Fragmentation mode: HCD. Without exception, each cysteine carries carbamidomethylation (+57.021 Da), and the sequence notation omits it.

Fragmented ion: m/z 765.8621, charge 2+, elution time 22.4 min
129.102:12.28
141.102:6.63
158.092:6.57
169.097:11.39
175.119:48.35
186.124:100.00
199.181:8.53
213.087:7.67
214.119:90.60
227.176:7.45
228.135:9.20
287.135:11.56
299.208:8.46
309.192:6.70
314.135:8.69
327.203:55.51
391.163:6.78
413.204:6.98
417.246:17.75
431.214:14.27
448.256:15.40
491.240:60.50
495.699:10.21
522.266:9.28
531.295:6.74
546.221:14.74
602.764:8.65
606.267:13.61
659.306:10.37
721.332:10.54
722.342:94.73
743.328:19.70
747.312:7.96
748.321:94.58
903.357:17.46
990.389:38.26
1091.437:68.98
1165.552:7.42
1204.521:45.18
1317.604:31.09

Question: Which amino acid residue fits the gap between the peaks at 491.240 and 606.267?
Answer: The gap comes to 115.027. The residue that fits is aspartate (D), residue mass 115.027.

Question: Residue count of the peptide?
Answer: Peptide length = 13 residues.

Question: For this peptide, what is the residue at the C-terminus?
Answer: Arginine, i.e. R.

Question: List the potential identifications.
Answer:
#1 NVLLTSCHDGVCR - 0.99

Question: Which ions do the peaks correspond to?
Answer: y1-NH3 158.092; y1 175.119; a2 186.124; internal LL-CO 199.181; b2 214.119; internal LL 227.176; a3 299.208; b3-H2O 309.192; b3 327.203; y4 491.240; y8++ 495.699; y9++ 546.221; y10++ 602.764; y5 606.267; y11++ 659.306; y6 743.328; y7 903.357; y8 990.389; y9 1091.437; y10 1204.521; y11 1317.604

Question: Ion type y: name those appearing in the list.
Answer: y1, y4, y5, y6, y7, y8, y9, y10 and y11.

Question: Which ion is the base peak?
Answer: The peak at m/z 186.124 belongs to a2, i.e. the first 2 residues (NV), charge 1+, minus CO.

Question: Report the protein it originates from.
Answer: DmX-like protein 2 (DMXL2, Q8TDJ6), residues 254 to 266.